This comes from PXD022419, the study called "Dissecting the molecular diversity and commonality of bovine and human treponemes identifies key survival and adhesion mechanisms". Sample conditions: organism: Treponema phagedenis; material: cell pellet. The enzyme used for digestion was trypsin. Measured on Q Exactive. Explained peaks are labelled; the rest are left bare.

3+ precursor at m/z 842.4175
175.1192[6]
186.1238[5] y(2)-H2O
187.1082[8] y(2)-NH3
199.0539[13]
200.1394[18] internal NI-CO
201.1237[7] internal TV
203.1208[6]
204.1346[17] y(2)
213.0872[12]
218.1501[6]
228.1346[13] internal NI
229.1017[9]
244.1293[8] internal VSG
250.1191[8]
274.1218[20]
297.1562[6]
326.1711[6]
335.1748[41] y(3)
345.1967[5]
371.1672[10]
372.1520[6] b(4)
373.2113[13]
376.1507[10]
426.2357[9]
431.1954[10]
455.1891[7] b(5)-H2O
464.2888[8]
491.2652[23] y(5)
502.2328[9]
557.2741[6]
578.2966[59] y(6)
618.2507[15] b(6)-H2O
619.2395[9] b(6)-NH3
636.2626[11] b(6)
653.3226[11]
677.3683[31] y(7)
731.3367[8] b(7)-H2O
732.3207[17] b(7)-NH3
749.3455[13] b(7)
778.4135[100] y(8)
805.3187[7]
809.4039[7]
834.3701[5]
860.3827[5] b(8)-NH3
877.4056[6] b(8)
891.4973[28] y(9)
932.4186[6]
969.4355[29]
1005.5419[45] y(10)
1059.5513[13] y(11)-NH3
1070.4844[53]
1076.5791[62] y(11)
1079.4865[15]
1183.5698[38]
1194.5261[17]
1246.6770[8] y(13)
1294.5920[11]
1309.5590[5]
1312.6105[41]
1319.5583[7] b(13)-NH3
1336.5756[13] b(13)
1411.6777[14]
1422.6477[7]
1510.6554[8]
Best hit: AGENTYIQSNNSGIANITVSGVMGK
Reliability: high, 99%
Could also be: nothing close
Modifications: none
Formula: C105H173N31O39S
Error: +3.1 ppm
Bond coverage: 15 of 24
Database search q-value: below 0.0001
Protein: Flagellar hook protein FlgE (flgE, Q56326)
Position in protein: 388-412
Probably mixed in: AAMVELTC[Carbamidomethyl]ETDFVAK (2+, m/z 842.90): y(2) at 218.15; b(3) at 274.12; y(4) at 464.29; b(5) at 502.23; y(7) at 809.40; y(8) at 969.44; y(9) at 1070.48; y(10) at 1183.57; y(11) at 1312.61; y(12) at 1411.68